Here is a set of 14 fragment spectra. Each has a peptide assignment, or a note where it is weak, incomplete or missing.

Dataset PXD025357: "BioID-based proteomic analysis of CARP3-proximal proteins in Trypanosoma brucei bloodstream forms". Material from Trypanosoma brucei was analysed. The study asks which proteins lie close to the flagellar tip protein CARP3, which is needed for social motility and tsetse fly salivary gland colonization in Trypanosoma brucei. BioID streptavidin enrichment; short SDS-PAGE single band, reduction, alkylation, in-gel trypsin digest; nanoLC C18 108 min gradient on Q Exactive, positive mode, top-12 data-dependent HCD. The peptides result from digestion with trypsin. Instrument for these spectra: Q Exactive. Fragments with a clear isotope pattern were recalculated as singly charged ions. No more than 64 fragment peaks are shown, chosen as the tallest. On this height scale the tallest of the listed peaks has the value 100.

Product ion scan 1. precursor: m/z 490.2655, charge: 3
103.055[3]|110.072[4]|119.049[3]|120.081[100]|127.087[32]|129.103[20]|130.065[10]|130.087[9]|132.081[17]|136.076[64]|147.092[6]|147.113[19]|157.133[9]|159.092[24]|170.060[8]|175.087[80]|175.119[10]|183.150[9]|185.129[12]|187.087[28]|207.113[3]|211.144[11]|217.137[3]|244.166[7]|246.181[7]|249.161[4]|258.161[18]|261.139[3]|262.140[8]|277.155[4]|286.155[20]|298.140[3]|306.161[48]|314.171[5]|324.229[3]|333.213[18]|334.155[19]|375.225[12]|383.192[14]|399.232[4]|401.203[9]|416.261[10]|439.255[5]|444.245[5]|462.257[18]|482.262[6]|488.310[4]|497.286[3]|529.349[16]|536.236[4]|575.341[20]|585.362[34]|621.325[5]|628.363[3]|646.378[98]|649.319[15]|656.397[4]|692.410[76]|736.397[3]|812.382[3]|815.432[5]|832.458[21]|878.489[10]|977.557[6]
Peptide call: KYDEIYAPLLDK selected as M+1 (prob. 95%)
Mods: none | Chemical formula: C69H106N14O21
Interpreted peaks: y1 +K = 147.113; y2 +D = 262.140; y3 +L = 375.225; y4 +L = 488.310; y5 +P = 585.362; y6 +A = 656.397; b4 = 536.236; b5 +I = 649.319; b6 +Y = 812.382; y1-H2O = 129.103; y1-NH3 = 130.087; a5 = 621.325; imm. Y = 136.076

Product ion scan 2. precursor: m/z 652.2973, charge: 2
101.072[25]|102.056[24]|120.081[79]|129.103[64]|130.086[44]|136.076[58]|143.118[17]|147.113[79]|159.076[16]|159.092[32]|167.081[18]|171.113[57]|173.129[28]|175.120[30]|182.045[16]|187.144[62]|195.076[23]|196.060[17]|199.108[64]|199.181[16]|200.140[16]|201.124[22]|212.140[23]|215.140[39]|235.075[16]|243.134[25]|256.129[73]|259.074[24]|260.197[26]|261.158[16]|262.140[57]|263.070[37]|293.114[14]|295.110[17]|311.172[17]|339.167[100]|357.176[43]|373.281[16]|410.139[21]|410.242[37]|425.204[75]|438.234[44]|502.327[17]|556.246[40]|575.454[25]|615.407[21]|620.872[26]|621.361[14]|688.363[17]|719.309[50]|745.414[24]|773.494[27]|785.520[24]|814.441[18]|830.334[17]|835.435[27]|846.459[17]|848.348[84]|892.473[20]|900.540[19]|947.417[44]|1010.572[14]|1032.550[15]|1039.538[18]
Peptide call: [Formyl]-GLGTVEYMYDK (prob. 90%)
Mods: formylation on the N-terminus | Chemical formula: C58H86N12O20S
Interpreted peaks: y1 +K = 147.113; y2 +D = 262.140; y3 +Y = 425.204; y4 +M = 556.246; y5 +Y = 719.309; y6 +E = 848.348; y7 +V = 947.417; b2 +[Formyl]-GL = 199.108; b3 +G = 256.129; b4 +T = 357.176; y1-H2O = 129.103; y1-NH3 = 130.086; y6-H2O = 830.334; b4-H2O = 339.167; b5-H2O = 438.234; a2 = 171.113; internal GT = 159.076; internal TV-CO = 173.129; internal TV = 201.124; internal EY = 293.114; internal YM = 295.110; internal MYD = 410.139; imm. E = 102.056; imm. Y = 136.076

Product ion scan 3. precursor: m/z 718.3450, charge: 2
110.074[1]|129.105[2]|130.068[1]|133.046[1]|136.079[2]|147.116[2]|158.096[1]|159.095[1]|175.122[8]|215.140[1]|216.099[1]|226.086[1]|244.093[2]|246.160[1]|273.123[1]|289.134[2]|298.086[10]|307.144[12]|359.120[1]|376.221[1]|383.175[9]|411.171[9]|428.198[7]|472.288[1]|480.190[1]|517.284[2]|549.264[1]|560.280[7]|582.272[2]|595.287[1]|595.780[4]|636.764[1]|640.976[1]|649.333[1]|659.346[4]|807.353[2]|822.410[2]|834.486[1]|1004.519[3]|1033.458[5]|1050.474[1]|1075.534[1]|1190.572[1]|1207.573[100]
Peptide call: NEDAGGGAIC[Carbamidomethyl]IAGTK selected as M+2 (prob. 65%)
Interpreted peaks: y4 = 376.221; y6 +C[Carbamidomethyl]I = 649.333; y11 = 1004.519; y13 +DA = 1190.572; b2 +NE = 244.093; b3 +D = 359.120; b2-H2O = 226.086; a2 = 216.099

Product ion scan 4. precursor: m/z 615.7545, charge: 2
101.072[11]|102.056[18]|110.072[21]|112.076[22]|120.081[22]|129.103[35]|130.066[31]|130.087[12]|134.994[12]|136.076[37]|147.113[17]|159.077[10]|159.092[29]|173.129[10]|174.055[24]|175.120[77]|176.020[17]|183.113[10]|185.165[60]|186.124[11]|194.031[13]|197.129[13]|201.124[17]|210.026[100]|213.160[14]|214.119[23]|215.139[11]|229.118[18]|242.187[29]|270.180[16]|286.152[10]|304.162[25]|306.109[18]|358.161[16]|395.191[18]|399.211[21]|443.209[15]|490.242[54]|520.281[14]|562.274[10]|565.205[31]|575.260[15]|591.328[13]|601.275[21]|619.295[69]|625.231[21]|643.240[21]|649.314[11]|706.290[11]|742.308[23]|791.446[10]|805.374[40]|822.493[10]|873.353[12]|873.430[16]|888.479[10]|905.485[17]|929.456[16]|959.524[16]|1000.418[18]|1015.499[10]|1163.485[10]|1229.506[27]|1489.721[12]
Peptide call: not identified

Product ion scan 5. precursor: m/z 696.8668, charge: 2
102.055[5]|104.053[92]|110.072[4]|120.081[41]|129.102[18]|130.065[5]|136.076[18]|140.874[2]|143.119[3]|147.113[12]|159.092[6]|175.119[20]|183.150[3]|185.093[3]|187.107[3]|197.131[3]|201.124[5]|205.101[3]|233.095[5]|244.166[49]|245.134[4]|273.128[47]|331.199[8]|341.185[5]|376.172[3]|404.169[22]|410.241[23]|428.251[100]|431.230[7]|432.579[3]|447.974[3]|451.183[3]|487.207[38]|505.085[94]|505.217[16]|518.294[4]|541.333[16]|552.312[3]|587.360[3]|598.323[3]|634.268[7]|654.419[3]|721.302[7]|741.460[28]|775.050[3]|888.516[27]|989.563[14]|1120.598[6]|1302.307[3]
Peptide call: [Formyl]-IMMTFSIIPSPK (prob. 90%)
Mods: formylation on the N-terminus | Chemical formula: C64H105N13O17S2
Interpreted peaks: y1 +K = 147.113; y2 +P = 244.166; y3 +S = 331.199; y4 +P = 428.251; y5 +I = 541.333; y6 +I = 654.419; y7 +S = 741.460; y8 +F = 888.516; y9 +T = 989.563; y10 +M = 1120.598; b2 +[Formyl]-IM = 273.128; b3 +M = 404.169; b4 +T = 505.217; y1-H2O = 129.102; y4-H2O = 410.241; b4-H2O = 487.207; b5-H2O = 634.268; b6-H2O = 721.302; a2 = 245.134; a3 = 376.172; internal PS = 185.093; internal SI = 201.124; internal MT-CO = 205.101; internal MT = 233.095; imm. M = 104.053; imm. F = 120.081

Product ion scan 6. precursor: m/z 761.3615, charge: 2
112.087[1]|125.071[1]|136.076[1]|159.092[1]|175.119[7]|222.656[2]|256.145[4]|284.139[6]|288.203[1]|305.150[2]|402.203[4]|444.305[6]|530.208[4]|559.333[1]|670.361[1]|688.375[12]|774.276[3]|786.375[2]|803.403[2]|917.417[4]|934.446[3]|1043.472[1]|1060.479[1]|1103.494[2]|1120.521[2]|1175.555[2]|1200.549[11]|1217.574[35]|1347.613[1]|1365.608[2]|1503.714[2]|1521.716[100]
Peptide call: [Formyl]-YLPWMDEDIRR (prob. 85%)
Mods: formylation on the N-terminus | Chemical formula: C68H100N18O20S
Interpreted peaks: y1 +R = 175.119; y3 +IR = 444.305; y4 +D = 559.333; y5 +E = 688.375; y6 +D = 803.403; y7 +M = 934.446; y8 +W = 1120.521; y9 +P = 1217.574; b2 +[Formyl]-YL = 305.150; b3 +P = 402.203; b10 = 1347.613; y5-H2O = 670.361; y6-NH3 = 786.375; y7-NH3 = 917.417; y8-NH3 = 1103.494; y9-NH3 = 1200.549; precursor = 1521.716; internal PW-CO = 256.145; internal PW = 284.139; internal PWMD = 530.208; internal PWMDED = 774.276; imm. R-NH3 = 112.087; imm. Y = 136.076; imm. W = 159.092

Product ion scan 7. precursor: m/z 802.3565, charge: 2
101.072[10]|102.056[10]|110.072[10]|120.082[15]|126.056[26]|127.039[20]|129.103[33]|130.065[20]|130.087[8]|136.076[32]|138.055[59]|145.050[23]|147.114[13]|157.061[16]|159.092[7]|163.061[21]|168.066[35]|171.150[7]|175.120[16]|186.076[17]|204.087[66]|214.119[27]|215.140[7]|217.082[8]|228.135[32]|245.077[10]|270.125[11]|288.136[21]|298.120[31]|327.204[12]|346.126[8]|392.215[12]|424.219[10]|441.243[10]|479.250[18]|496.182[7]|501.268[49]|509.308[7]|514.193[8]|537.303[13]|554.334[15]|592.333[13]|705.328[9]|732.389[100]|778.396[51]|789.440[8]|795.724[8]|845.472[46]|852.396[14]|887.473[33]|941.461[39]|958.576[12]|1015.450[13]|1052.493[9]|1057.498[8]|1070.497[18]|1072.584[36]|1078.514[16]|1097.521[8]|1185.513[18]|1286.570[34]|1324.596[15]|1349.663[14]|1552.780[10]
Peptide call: EWTDEYGELSTSGK selected as M+2 (prob. 99%)
Mods: none | Chemical formula: C69H100N16O28
Interpreted peaks: y1 +K = 147.114; y4 +TSG = 392.215; y5 +S = 479.250; y6 +L = 592.333; y8 +GE = 778.396; y9 +Y = 941.461; y10 +E = 1070.497; y11 +D = 1185.513; y12 +T = 1286.570; y1-H2O = 129.103; y1-NH3 = 130.087; y10-H2O = 1052.493; b2-H2O = 298.120; b4-H2O = 514.193; a1 = 102.056; a2 = 288.136; internal TDE = 346.126; imm. Y = 136.076; imm. W = 159.092

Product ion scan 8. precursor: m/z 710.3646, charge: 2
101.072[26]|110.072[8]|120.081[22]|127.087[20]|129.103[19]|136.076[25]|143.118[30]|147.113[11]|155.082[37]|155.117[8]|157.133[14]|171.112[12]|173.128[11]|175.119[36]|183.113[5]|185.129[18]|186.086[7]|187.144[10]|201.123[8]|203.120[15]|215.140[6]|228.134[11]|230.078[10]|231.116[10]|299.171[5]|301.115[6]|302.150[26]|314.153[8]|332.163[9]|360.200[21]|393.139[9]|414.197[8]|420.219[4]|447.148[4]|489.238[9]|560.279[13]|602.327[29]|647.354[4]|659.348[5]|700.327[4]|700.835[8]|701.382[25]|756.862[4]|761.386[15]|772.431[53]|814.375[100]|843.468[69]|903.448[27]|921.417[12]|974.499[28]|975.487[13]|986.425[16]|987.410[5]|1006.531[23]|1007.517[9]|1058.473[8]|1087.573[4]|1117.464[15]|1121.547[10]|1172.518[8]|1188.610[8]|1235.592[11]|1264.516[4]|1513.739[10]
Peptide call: VMTIASQADIVDR selected as M+1 (prob. 65%)
Interpreted peaks: y1 +R = 175.119; y8 = 903.448; y9 +A = 974.499; y10 +I = 1087.573; y11 +T = 1188.610; b2 +VM = 231.116; b3 +T = 332.163; b3-H2O = 314.153; a2 = 203.120; imm. Q = 101.072

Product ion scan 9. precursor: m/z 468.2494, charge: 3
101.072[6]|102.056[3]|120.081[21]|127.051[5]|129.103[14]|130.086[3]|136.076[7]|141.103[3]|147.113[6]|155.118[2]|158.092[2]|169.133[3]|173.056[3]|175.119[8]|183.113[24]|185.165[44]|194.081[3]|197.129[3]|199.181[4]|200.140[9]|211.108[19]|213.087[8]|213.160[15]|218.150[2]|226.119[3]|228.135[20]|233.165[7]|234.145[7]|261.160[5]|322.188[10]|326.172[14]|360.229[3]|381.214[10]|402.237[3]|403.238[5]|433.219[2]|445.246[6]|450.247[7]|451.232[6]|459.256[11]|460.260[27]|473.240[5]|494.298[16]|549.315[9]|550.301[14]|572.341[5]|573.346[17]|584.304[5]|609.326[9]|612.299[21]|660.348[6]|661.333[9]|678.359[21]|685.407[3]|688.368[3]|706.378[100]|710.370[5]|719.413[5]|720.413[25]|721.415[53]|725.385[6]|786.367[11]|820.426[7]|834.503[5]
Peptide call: GDDKPVIQVQ[Deamidated]FR (prob. 90%) / GDDKPVIQ[Deamidated]VQFR (prob. 5%)
Mods: deamidation on Q10 | Chemical formula: C62H99N17O20
Interpreted peaks, taking the likeliest candidate: y1 +R = 175.119; y2 +F = 322.188; y3 +Q[Deamidated] = 451.232; y3(2+) = 226.119; y4 +V = 550.301; y5 +Q = 678.359; b2 +GD = 173.056; b6 = 612.299; b7 +I = 725.385; y1-NH3 = 158.092; y3-H2O = 433.219; y5-NH3 = 661.333; a6 = 584.304; imm. Q = 101.072; imm. F = 120.081

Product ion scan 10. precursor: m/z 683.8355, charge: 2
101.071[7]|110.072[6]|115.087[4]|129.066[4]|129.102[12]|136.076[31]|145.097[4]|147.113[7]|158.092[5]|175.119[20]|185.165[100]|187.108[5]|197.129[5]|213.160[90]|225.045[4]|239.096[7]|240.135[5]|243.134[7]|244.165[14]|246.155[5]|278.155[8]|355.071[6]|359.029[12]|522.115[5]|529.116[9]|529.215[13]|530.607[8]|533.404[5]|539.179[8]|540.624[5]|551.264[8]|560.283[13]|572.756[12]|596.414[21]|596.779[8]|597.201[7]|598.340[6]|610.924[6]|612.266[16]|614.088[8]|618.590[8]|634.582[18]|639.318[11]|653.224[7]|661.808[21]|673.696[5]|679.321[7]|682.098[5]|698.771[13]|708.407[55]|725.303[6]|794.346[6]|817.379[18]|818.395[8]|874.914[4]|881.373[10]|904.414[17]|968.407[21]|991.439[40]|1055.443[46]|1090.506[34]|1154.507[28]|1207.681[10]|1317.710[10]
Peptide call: VIVSSSS[Formyl]GASAAM[Oxidation]R (prob. 85%)
Mods: formylation on S7 and oxidation on M13 | Chemical formula: C54H95N17O22S
Interpreted peaks: y1 +R = 175.119; y5 = 551.264; y7 +GA = 679.321; y8 +S[Formyl] = 794.346; y9 +S = 881.373; y10 +S = 968.407; y11 +S = 1055.443; y12 +V = 1154.507; b2 +VI = 213.160; y1-NH3 = 158.092; y9-CH4SO = 817.379; y10-CH4SO = 904.414; y11-CH4SO = 991.439; y12-CH4SO = 1090.506; a2 = 185.165

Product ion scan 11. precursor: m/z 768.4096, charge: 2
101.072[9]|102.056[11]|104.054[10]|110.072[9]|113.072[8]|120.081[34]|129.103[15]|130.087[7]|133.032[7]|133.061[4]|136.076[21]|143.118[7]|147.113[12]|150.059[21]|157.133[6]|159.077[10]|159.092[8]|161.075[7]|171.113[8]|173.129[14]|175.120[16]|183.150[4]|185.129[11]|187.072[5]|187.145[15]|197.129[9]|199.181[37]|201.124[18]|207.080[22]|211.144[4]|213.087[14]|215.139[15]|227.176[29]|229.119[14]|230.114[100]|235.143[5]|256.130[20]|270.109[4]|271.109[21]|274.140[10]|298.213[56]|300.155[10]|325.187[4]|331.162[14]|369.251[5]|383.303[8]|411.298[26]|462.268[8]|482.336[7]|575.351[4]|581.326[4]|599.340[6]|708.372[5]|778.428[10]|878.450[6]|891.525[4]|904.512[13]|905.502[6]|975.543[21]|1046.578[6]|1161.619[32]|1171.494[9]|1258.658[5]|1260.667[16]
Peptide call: SSVVDAASELISSLR selected as M+2 (prob. 99%)
Mods: none | Chemical formula: C64H112N18O25
Interpreted peaks: y1 +R = 175.120; y4 +SSL = 462.268; y5 +I = 575.351; y8 +SEL = 904.512; y9 +A = 975.543; y10 +A = 1046.578; y11 +D = 1161.619; y12 +V = 1260.667; b3 +SSV = 274.140; b3-H2O = 256.130; imm. E = 102.056

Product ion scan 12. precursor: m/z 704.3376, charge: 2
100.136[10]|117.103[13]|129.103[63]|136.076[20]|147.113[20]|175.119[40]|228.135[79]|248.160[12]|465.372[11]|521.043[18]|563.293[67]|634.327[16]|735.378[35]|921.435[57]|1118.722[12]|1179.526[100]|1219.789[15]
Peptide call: VQEEGETAPQYR selected as M+1 (prob. 90%)
Mods: none | Chemical formula: C59H91N17O23
Interpreted peaks: y1 +R = 175.119; y4 +PQY = 563.293; y5 +A = 634.327; y6 +T = 735.378; y8 +GE = 921.435; y10 +EE = 1179.526; b2 +VQ = 228.135; imm. Y = 136.076

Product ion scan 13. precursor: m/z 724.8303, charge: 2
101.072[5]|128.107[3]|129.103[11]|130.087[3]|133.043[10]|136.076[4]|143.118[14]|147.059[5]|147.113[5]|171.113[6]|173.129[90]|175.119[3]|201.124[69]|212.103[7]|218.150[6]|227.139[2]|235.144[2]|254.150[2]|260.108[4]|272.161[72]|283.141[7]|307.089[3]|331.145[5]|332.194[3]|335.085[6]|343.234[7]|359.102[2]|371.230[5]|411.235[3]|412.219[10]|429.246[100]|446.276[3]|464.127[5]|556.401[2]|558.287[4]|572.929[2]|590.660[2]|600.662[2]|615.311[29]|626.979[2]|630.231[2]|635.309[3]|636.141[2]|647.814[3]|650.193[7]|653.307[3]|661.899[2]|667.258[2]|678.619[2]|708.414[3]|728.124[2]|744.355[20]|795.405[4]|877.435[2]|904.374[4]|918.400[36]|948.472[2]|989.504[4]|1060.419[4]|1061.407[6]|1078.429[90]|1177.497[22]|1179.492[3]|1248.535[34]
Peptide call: TVAVC[Carbamidomethyl]C[Propionamide]EGEPNAK (prob. 90%)
Mods: carbamidomethylation on C5 and propionamide on C6 | Chemical formula: C58H97N17O22S2
Interpreted peaks: y1 +K = 147.113; y2 +A = 218.150; y3 +N = 332.194; y4 +P = 429.246; y5 +E = 558.287; y6 +G = 615.311; y7 +E = 744.355; y8 +C[Propionamide] = 918.400; y9 +C[Carbamidomethyl] = 1078.429; y10 +V = 1177.497; y11 +A = 1248.535; b2 +TV = 201.124; b3 +A = 272.161; b4 +V = 371.230; y1-H2O = 129.103; y1-NH3 = 130.087; y4-H2O = 411.235; y4-NH3 = 412.219; y9-H2O = 1060.419; y9-NH3 = 1061.407; b3-H2O = 254.150; a2 = 173.129; a4 = 343.234; internal VA-CO = 143.118; internal VA = 171.113; internal PN = 212.103; internal VC[Carbamidomethyl] = 260.108; internal PNA = 283.141; internal C[Carbamidomethyl]C[Propionamide]-CO = 307.089; internal AVC[Carbamidomethyl] = 331.145; internal C[Carbamidomethyl]C[Propionamide] = 335.085; internal C[Carbamidomethyl]C[Propionamide]E = 464.127; imm. C(cam) = 133.043

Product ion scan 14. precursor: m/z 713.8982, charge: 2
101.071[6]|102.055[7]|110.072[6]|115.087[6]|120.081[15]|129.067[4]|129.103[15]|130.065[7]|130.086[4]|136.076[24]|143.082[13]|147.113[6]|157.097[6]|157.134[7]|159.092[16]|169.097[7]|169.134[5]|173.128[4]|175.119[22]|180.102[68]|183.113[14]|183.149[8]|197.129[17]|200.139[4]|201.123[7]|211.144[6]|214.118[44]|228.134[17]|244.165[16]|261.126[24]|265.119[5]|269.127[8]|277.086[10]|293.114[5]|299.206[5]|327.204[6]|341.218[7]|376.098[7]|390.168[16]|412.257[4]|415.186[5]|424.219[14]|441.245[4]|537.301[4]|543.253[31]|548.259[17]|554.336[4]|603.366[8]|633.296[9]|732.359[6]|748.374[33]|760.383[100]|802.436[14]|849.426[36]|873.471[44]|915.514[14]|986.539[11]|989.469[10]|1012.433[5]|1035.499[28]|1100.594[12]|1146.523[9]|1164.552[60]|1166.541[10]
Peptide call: AAALNIIPS[Formyl]TTGAAK (prob. 40%) / AAALNIIPSTT[Formyl]GAAK (prob. 25%) / AAALNIIPST[Formyl]TGAAK (prob. 25%)
Interpreted peaks, taking the likeliest candidate: y1 +K = 147.113; y8 = 760.383; y9 +I = 873.471; y11 +NI = 1100.594; b2 +AA = 143.082; b3 +A = 214.118; b4 +L = 327.204; b5 +N = 441.245; y1-H2O = 129.103; y1-NH3 = 130.086; y2-H2O = 200.139; y2-NH3 = 201.123; b5-NH3 = 424.219; b6-NH3 = 537.301; a2 = 115.087; a4 = 299.206; internal LNI = 341.218; internal ALNI = 412.257